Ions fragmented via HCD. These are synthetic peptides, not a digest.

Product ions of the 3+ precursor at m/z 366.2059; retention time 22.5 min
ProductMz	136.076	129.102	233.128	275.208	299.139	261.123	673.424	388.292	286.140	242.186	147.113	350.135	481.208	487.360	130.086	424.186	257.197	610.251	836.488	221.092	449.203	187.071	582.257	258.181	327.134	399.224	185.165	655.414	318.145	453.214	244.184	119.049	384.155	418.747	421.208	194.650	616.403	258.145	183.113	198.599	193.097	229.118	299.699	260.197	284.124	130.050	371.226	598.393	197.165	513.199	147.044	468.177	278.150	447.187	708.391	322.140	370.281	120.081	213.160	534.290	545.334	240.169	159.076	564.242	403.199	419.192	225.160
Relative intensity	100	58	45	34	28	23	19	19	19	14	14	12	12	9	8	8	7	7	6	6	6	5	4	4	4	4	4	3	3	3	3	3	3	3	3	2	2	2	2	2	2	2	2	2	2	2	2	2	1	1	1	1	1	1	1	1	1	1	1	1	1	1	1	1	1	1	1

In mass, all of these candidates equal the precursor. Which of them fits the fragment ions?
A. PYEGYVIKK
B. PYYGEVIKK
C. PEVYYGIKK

Final answer: B, PYYGEVIKK.

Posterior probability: 0.99
Matched peaks: 129.102 y1-H2O, 130.086 y1-NH3, 136.076 imm Y, 147.113 y1, 159.076 GE-CO internal, 185.165 VI-CO internal, 187.071 GE internal, 193.097 YG-CO internal, 194.650 y3^2, 213.160 VI internal, 221.092 YG internal, 229.118 EV internal, 233.128 a2, 242.186 IK internal, 244.184 y4^2, 257.197 y2-H2O, 258.181 y2-NH3, 261.123 b2, 275.208 y2, 286.140 GEV internal, 299.139 YY-CO internal, 299.699 y5-H2O^2, 327.134 YY internal, 350.135 YGE internal, 370.281 y3-H2O, 384.155 YYG internal, 388.292 y3, 399.224 GEVI internal, 418.747 y7^2, 424.186 b3, 449.203 YGEV internal, 453.214 a4, 481.208 b4, 487.360 y4, 513.199 YYGE internal, 582.257 a5, 598.393 y5-H2O, 610.251 b5, 616.403 y5, 655.414 y6-H2O, 673.424 y6, 836.488 y7